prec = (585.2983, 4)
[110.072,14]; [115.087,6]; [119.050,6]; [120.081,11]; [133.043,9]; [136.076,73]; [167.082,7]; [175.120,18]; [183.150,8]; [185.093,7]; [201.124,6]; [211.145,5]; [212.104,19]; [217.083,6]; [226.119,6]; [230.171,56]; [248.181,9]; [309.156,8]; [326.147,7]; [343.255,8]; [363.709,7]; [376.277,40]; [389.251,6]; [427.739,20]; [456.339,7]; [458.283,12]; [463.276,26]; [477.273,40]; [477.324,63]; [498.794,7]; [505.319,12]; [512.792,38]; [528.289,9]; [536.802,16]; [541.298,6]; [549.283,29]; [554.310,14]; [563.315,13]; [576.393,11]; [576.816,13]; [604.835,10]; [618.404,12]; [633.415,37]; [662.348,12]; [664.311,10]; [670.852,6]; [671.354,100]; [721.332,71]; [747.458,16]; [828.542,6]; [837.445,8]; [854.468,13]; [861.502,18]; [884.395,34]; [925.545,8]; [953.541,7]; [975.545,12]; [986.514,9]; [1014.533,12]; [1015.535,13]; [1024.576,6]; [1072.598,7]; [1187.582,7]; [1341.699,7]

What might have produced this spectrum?
(+229.16)-RNPEAGVATTDLYGN(+0.98)C(+57.02)TLR
Est. probability: 99%
Other candidates: none found

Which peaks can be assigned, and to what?
y1 (175.120), y3 (389.251), y4 (549.283), y5 (664.311), y6 (721.332), y7 (884.395), b4++ (363.709), b6 (854.468), b6++ (427.739), b7 (953.541), b7++ (477.273), b8 (1024.576), b8++ (512.792), b9++ (563.315), b11 (1341.699), b11++ (671.354), b6-NH3 (837.445), b9-H2O++ (554.310), b10-H2O++ (604.835), b11-H2O++ (662.348), a7 (925.545), int NP (212.104), int TD (217.083), imm(C(cam)) (133.043), imm(Y) (136.076), intact tag (230.171)

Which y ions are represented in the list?
y1, y3, y4, y5, y6 and y7.

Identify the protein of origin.
Neuroendocrine convertase 2 (Pcsk2, P21661), residues 360 to 378.

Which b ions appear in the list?
b4, b6, b7, b8, b9 and b11.

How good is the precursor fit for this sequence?
Using the theoretical m/z of 585.2969, one obtains an error of +2.3 ppm.